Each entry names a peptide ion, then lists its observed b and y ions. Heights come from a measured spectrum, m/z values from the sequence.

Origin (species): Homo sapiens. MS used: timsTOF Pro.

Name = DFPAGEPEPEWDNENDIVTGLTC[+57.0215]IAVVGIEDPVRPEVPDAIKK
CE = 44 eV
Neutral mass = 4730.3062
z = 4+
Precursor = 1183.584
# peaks
	m/z=431.193, I=93 (b4)
	m/z=459.329, I=100 (y4)
	m/z=617.257, I=91 (b6)
	m/z=843.352, I=60 (b8)
	m/z=853.478, I=19 (y15 2+)
	m/z=881.989, I=71 (y16 2+)
	m/z=931.523, I=43 (y17 2+)
	m/z=981.057, I=83 (y18 2+)
	m/z=1016.576, I=71 (y19 2+)
	m/z=1153.133, I=36 (y21 2+)
	m/z=1203.657, I=47 (y22 2+)
	m/z=1255.527, I=38 (b11)
	m/z=1288.709, I=45 (y24 2+)
	m/z=1339.233, I=84 (y25 2+)

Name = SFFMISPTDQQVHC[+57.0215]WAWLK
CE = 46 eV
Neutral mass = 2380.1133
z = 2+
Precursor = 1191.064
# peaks
	m/z=382.176, I=79 (b3)
	m/z=513.217, I=44 (b4)
	m/z=626.301, I=87 (b5)
	m/z=713.333, I=63 (b6)
	m/z=1000.482, I=100 (y7)
	m/z=1099.551, I=40 (y8)

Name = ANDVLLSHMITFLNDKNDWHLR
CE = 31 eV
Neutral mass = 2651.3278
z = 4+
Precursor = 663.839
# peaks
	m/z=288.203, I=82 (y2)
	m/z=301.114, I=66 (b3)
	m/z=400.183, I=42 (b4)
	m/z=425.262, I=25 (y3)
	m/z=484.757, I=100 (y7 2+)
	m/z=513.267, I=82 (b5)
	m/z=542.270, I=53 (y8 2+)
	m/z=599.292, I=53 (y9 2+)
	m/z=611.341, I=70 (y4)
	m/z=655.834, I=68 (y10 2+)
	m/z=726.368, I=23 (y5)
	m/z=729.368, I=32 (y11 2+)
	m/z=779.892, I=49 (y12 2+)
	m/z=785.408, I=65 (b14 2+)
	m/z=836.434, I=65 (y13 2+)
	m/z=840.411, I=22 (y6)
	m/z=850.442, I=63 (b8)
	m/z=901.954, I=54 (y14 2+)
	m/z=968.506, I=27 (y7)
	m/z=970.483, I=59 (y15 2+)
	m/z=1013.999, I=53 (y16 2+)
	m/z=1021.504, I=58 (b18 2+)
	m/z=1070.542, I=99 (y17 2+)
	m/z=1083.533, I=24 (y8)
	m/z=1195.614, I=38 (b11)
	m/z=1197.576, I=13 (y9)

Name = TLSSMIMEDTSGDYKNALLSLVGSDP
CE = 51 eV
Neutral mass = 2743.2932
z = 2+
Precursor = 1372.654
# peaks
	m/z=375.151, I=92 (y4)
	m/z=474.219, I=100 (y5)
	m/z=520.244, I=17 (b5)
	m/z=587.304, I=92 (y6)
	m/z=633.328, I=38 (b6)
	m/z=674.336, I=97 (y7)
	m/z=787.420, I=50 (y8)
	m/z=1109.485, I=45 (b10)

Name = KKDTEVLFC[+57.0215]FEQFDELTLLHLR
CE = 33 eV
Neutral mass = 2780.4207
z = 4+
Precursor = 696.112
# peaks
	m/z=213.135, I=54 (y3 2+)
	m/z=269.677, I=57 (y4 2+)
	m/z=288.203, I=64 (y2)
	m/z=326.219, I=57 (y5 2+)
	m/z=351.195, I=80 (b6 2+)
	m/z=407.737, I=72 (b7 2+)
	m/z=425.262, I=97 (y3)
	m/z=433.285, I=83 (y7 2+)
	m/z=473.272, I=93 (b4)
	m/z=481.271, I=31 (b8 2+)
	m/z=497.806, I=72 (y8 2+)
	m/z=538.346, I=99 (y4)
	m/z=561.287, I=73 (b9 2+)
	m/z=602.314, I=62 (b5)
	m/z=628.854, I=47 (y10 2+)
	m/z=634.821, I=70 (b10 2+)
	m/z=651.430, I=56 (y5)
	m/z=692.883, I=79 (y11 2+)
	m/z=699.342, I=81 (b11 2+)
	m/z=701.383, I=100 (b6)
	m/z=752.478, I=70 (y6)
	m/z=757.404, I=12 (y12 2+)
	m/z=763.371, I=58 (b12 2+)
	m/z=814.467, I=59 (b7)
	m/z=830.938, I=62 (y13 2+)
	m/z=865.562, I=52 (y7)
	m/z=894.419, I=66 (b14 2+)
	m/z=910.954, I=64 (y14 2+)
	m/z=958.940, I=23 (b15 2+)
	m/z=961.535, I=11 (b8)
	m/z=984.488, I=66 (y15 2+)
	m/z=994.604, I=51 (y8)
	m/z=1041.030, I=11 (y16 2+)
	m/z=1109.631, I=29 (y9)
	m/z=1121.566, I=27 (b9)
	m/z=1155.085, I=11 (y18 2+)
	m/z=1205.609, I=32 (y19 2+)
	m/z=1256.700, I=22 (y10)
	m/z=1384.758, I=53 (y11)

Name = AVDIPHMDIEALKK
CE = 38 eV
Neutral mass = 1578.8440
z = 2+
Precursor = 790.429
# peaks
	m/z=275.208, I=33 (y2)
	m/z=286.140, I=100 (b3)
	m/z=388.292, I=20 (y3)
	m/z=399.224, I=33 (b4)
	m/z=459.329, I=15 (y4)
	m/z=496.277, I=18 (b5)
	m/z=588.372, I=10 (y5)
	m/z=633.336, I=18 (b6)
	m/z=701.456, I=17 (y6)
	m/z=764.376, I=9 (b7)
	m/z=816.483, I=15 (y7)
	m/z=879.403, I=9 (b8)
	m/z=947.523, I=28 (y8)
	m/z=1084.582, I=14 (y9)
	m/z=1121.530, I=10 (b10)
	m/z=1181.635, I=37 (y10)
	m/z=1192.567, I=31 (b11)
	m/z=1294.719, I=20 (y11)
	m/z=1305.651, I=15 (b12)

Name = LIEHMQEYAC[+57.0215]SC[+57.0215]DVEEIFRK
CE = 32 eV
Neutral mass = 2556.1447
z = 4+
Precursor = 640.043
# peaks
	m/z=282.187, I=33 (y4 2+)
	m/z=303.214, I=39 (y2)
	m/z=411.229, I=64 (y6 2+)
	m/z=441.213, I=52 (b7 2+)
	m/z=450.282, I=57 (y3)
	m/z=460.764, I=43 (y7 2+)
	m/z=493.277, I=69 (b4)
	m/z=522.745, I=82 (b8 2+)
	m/z=563.366, I=87 (y4)
	m/z=598.292, I=74 (y9 2+)
	m/z=624.317, I=50 (b5)
	m/z=641.808, I=74 (y10 2+)
	m/z=692.409, I=59 (y5)
	m/z=721.824, I=64 (y11 2+)
	m/z=752.376, I=35 (b6)
	m/z=757.342, I=48 (y12 2+)
	m/z=821.452, I=76 (y6)
	m/z=838.874, I=38 (y13 2+)
	m/z=881.419, I=54 (b7)
	m/z=903.395, I=45 (y14 2+)
	m/z=920.520, I=26 (y7)
	m/z=1035.547, I=35 (y8)
	m/z=1044.482, I=10 (b8)
	m/z=1115.519, I=100 (b9)
	m/z=1195.578, I=47 (y9)
	m/z=1282.610, I=68 (y10)

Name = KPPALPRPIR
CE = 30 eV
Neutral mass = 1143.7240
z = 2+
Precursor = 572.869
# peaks
	m/z=226.155, I=56 (b2)
	m/z=385.256, I=57 (y3)
	m/z=394.245, I=74 (b4)
	m/z=604.382, I=100 (b6)
	m/z=638.410, I=48 (y5)
	m/z=751.494, I=69 (y6)
	m/z=822.531, I=31 (y7)
	m/z=919.584, I=33 (y8)
	m/z=970.620, I=17 (b9)
	m/z=1016.636, I=79 (y9)

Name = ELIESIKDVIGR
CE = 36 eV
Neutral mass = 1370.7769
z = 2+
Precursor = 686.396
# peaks
	m/z=232.140, I=100 (y2)
	m/z=243.134, I=86 (b2)
	m/z=356.218, I=73 (b3)
	m/z=444.293, I=47 (y4)
	m/z=559.320, I=32 (y5)
	m/z=687.415, I=71 (y6)
	m/z=800.499, I=67 (y7)
	m/z=887.531, I=42 (y8)
	m/z=928.499, I=13 (b8)
	m/z=1016.573, I=76 (y9)
	m/z=1027.567, I=29 (b9)

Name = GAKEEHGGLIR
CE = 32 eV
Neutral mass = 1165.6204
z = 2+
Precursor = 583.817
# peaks
	m/z=386.203, I=46 (b4)
	m/z=458.309, I=70 (y4)
	m/z=515.246, I=42 (b5)
	m/z=515.330, I=45 (y5)
	m/z=652.305, I=58 (b6)
	m/z=652.389, I=98 (y6)
	m/z=781.432, I=82 (y7)
	m/z=910.474, I=100 (y8)

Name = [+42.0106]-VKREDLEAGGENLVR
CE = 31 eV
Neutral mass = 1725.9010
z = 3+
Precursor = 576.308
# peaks
	m/z=274.187, I=27 (y2)
	m/z=335.680, I=71 (b5 2+)
	m/z=372.704, I=100 (y7 2+)
	m/z=520.772, I=56 (b9 2+)
	m/z=529.285, I=28 (y10 2+)
	m/z=555.325, I=60 (b4)
	m/z=586.799, I=54 (y11 2+)
	m/z=670.352, I=51 (b5)
	m/z=727.368, I=42 (b13 2+)
	m/z=744.400, I=68 (y7)
	m/z=783.436, I=50 (b6)
	m/z=815.437, I=43 (y8)
	m/z=912.479, I=43 (b7)
	m/z=944.480, I=61 (y9)
	m/z=983.516, I=63 (b8)
	m/z=1057.564, I=26 (y10)
	m/z=1172.591, I=24 (y11)

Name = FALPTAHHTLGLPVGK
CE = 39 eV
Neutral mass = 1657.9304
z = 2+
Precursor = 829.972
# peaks
	m/z=204.134, I=56 (y2)
	m/z=219.113, I=79 (b2)
	m/z=303.203, I=31 (y3)
	m/z=400.255, I=80 (y4)
	m/z=429.250, I=57 (b4)
	m/z=513.340, I=32 (y5)
	m/z=570.361, I=47 (y6)
	m/z=601.334, I=15 (b6)
	m/z=738.393, I=48 (b7)
	m/z=784.493, I=12 (y8)
	m/z=875.452, I=12 (b8)
	m/z=921.552, I=70 (y9)
	m/z=976.500, I=100 (b9)
	m/z=1058.611, I=26 (y10)
	m/z=1089.584, I=78 (b10)
	m/z=1129.648, I=30 (y11)
	m/z=1146.605, I=31 (b11)
	m/z=1230.695, I=33 (y12)
	m/z=1259.690, I=63 (b12)
	m/z=1327.748, I=14 (y13)
	m/z=1455.811, I=32 (b14)

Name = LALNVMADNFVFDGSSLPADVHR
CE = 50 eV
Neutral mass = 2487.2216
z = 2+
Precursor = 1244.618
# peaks
	m/z=312.178, I=39 (y2)
	m/z=411.246, I=74 (y3)
	m/z=412.255, I=75 (b4)
	m/z=511.324, I=67 (b5)
	m/z=526.273, I=18 (y4)
	m/z=597.310, I=37 (y5)
	m/z=642.364, I=100 (b6)
	m/z=694.363, I=97 (y6)
	m/z=713.401, I=62 (b7)
	m/z=807.447, I=82 (y7)
	m/z=828.428, I=30 (b8)
	m/z=894.479, I=71 (y8)
	m/z=942.471, I=13 (b9)
	m/z=981.511, I=13 (y9)
	m/z=1038.533, I=30 (y10)
	m/z=1089.540, I=71 (b10)
	m/z=1153.560, I=57 (y11)
	m/z=1300.628, I=62 (y12)
	m/z=1335.677, I=34 (b12)
	m/z=1399.696, I=49 (y13)

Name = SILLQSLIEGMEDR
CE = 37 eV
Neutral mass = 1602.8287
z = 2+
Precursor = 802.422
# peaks
	m/z=314.207, I=100 (b3)
	m/z=427.292, I=79 (b4)
	m/z=555.350, I=38 (b5)
	m/z=607.250, I=48 (y5)
	m/z=736.293, I=73 (y6)
	m/z=755.466, I=59 (b7)
	m/z=849.377, I=76 (y7)
	m/z=1049.493, I=33 (y9)
	m/z=1177.552, I=87 (y10)